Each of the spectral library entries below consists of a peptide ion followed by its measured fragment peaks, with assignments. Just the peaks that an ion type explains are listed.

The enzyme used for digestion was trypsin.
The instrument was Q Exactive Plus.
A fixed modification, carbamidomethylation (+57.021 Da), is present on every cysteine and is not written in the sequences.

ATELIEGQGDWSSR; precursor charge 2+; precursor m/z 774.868
[145.097, 3] "a2+" / [155.081, 16] "b2-H2O+" / [173.092, 13] "b2+" / [175.119, 8] "y1+" / [199.181, 3] "internal-LI-CO" / [213.086, 2] "internal-TE-H2O" /
[227.176, 3] "internal-LI" / [231.098, 4] "internal-TE" / [243.133, 16] "internal-EL" / [262.150, 4] "y2+" / [284.123, 37] "b3-H2O+" / [302.134, 43] "b3+" /
[344.182, 7] "internal-TEL" / [349.182, 4] "y3+" / [356.218, 3] "internal-ELI" / [387.225, 8] "a4+" / [397.207, 11] "b4-H2O+" / [415.219, 42] "b4+" /
[510.289, 8] "b5-H2O+" / [528.300, 4] "b5+" / [535.263, 22] "y4+" / [567.760, 4] "y10++" / [707.308, 28] "y6+" / [835.366, 10] "y7+" /
[892.388, 79] "y8+" / [1003.421, 10] "y9-H2O+" / [1004.412, 3] "y9-NH3+" / [1021.430, 100] "y9+" / [1134.518, 48] "y10+" / [1247.605, 12] "y11+"
Probability: 99%

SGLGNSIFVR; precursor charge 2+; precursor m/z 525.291
[86.097, 100] "imm. L/I" / [117.066, 4] "a2+" / [120.081, 3] "imm. F" / [143.118, 7] "internal-GL-CO" / [145.061, 8] "b2+" / [171.113, 6] "internal-GL" /
[172.072, 1] "internal-GN" / [175.119, 15] "y1+" / [202.082, 2] "internal-NS" / [230.151, 1] "a3+" / [240.135, 3] "b3-H2O+" / [257.161, 2] "y2-NH3+" /
[258.145, 7] "b3+" / [259.103, 1] "internal-GNS" / [274.188, 6] "y2+" / [285.155, 2] "internal-LGN" / [287.171, 1] "a4+" / [297.156, 1] "b4-H2O+" /
[315.166, 4] "b4+" / [404.228, 2] "y3-NH3+" / [412.184, 3] "b5-NH3+" / [421.255, 17] "y3+" / [453.264, 2] "y8++" / [472.770, 2] "y9-H2O++" /
[516.288, 5] "precursor-H2O++" / [534.340, 14] "y4+" / [621.372, 24] "y5+" / [718.392, 2] "y6-NH3+" / [735.415, 20] "y6+" / [775.410, 8] "y7-NH3+" /
[792.436, 73] "y7+" / [905.521, 4] "y8+"
Probability: 99%

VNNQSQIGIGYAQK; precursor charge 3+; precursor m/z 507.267
[129.102, 23] "y1-H2O+" / [130.086, 8] "y1-NH3+" / [136.076, 22] "imm. Y" / [143.118, 26] "internal-IG-CO" / [147.113, 18] "y1+" / [171.112, 11] "internal-IG" /
[193.096, 9] "internal-GY-CO" / [198.087, 5] "internal-QS-H2O" / [200.103, 8] "internal-AQ" / [214.118, 11] "b2+" / [216.098, 7] "internal-QS" / [221.092, 8] "internal-GY" /
[243.109, 8] "internal-NQ" / [257.159, 9] "y2-H2O+" / [258.146, 12] "y2-NH3+" / [275.171, 15] "y2+" / [292.129, 7] "internal-GYA" / [346.208, 25] "y3+" /
[456.222, 12] "b4+" / [525.241, 12] "b5-H2O+" / [526.230, 6] "b5-NH3+" / [543.250, 9] "b5+" / [566.293, 100] "y5+" / [653.300, 11] "b6-H2O+" /
[654.286, 20] "b6-NH3+" / [671.311, 28] "b6+" / [679.376, 22] "y6+" / [736.398, 98] "y7+" / [824.389, 9] "b8-NH3+" / [849.483, 20] "y8+"
Probability: 99%

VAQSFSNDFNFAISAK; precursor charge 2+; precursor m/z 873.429
[120.080, 40] "imm. F" / [129.102, 15] "y1-H2O+" / [130.086, 4] "y1-NH3+" / [143.118, 20] "a2+" / [147.112, 23] "y1+" / [171.112, 36] "b2+" /
[198.087, 15] "internal-QS-H2O" / [200.102, 21] "internal-AQ" / [200.139, 4] "y2-H2O+" / [207.112, 11] "internal-SF-CO" / [216.097, 19] "internal-QS" / [218.149, 14] "y2+" /
[235.108, 9] "internal-SF" / [269.125, 9] "internal-AQS-H2O" / [271.175, 4] "a3+" / [287.134, 11] "internal-AQS" / [299.170, 32] "b3+" / [305.181, 100] "y3+" /
[368.192, 16] "b4-H2O+" / [386.202, 19] "b4+" / [418.264, 35] "y4+" / [489.303, 37] "y5+" / [505.274, 8] "a5+" / [515.259, 5] "b5-H2O+" /
[533.269, 4] "b5+" / [636.372, 20] "y6+" / [750.407, 23] "y7+" / [779.373, 24] "y14-H2O++" / [897.484, 31] "y8+" / [996.429, 4] "b9+" /
[1012.508, 22] "y9+" / [1126.552, 33] "y10+" / [1196.563, 9] "y11-NH3+" / [1213.579, 88] "y11+" / [1360.649, 41] "y12+" / [1429.674, 4] "y13-H2O+" /
[1430.660, 8] "y13-NH3+" / [1447.680, 63] "y13+"
Probability: 99%

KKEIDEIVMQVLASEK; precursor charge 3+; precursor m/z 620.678
[129.102, 24] "b2++" / [130.086, 10] "y1-NH3+" / [147.112, 26] "y1+" / [245.075, 12] "internal-DE" / [260.106, 28] "internal-MQ" / [276.155, 7] "y2+" /
[340.151, 6] "internal-EID-H2O" / [358.159, 11] "internal-EID" / [359.175, 12] "internal-VMQ" / [363.186, 35] "y3+" / [378.715, 7] "y7-H2O++" / [428.740, 24] "b7++" /
[434.222, 44] "y4+" / [478.277, 9] "b8++" / [547.306, 88] "y5+" / [614.348, 9] "b5+" / [646.377, 84] "y6+" / [743.388, 53] "b6+" /
[757.405, 29] "y7-NH3+" / [774.433, 81] "y7+" / [856.474, 74] "b7+" / [905.473, 100] "y8+" / [955.538, 46] "b8+" / [987.505, 8] "y9-NH3+" /
[1004.538, 31] "y9+" / [1086.574, 8] "b9+"
Probability: 99%